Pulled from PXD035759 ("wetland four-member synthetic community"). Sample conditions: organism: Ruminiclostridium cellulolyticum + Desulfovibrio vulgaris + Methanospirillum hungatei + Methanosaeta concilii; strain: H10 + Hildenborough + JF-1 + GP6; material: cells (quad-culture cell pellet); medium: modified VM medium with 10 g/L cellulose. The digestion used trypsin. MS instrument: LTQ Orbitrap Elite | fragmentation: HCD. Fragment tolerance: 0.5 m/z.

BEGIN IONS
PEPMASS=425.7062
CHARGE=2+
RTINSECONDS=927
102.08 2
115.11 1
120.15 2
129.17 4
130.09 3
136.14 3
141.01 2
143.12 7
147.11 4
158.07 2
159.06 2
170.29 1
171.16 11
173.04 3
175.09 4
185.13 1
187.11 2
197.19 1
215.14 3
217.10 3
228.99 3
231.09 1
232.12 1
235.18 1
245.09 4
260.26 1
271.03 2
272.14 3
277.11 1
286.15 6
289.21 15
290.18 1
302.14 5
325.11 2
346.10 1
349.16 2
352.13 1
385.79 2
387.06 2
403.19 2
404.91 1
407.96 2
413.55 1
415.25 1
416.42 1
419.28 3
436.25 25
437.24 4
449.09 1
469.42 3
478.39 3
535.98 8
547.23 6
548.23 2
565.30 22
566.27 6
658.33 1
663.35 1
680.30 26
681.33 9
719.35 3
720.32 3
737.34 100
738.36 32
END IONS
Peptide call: IGDEFGGR [very high, 99%]
PTMs: none
Species: Ruminiclostridium cellulolyticum
What each peak is: 175.09 -> y1, 289.21 -> y3, 436.25 -> y4, 565.30 -> y5, 680.30 -> y6, 737.34 -> y7, 171.16 -> b2, 286.15 -> b3, 158.07 -> y1-NH3, 215.14 -> y2-NH3, 272.14 -> y3-NH3, 419.28 -> y4-NH3, 547.23 -> y5-H2O, 719.35 -> y7-H2O, 143.12 -> a2, 437.24 -> y4 iso1, 566.27 -> y5 iso1, 681.33 -> y6 iso1, 738.36 -> y7 iso1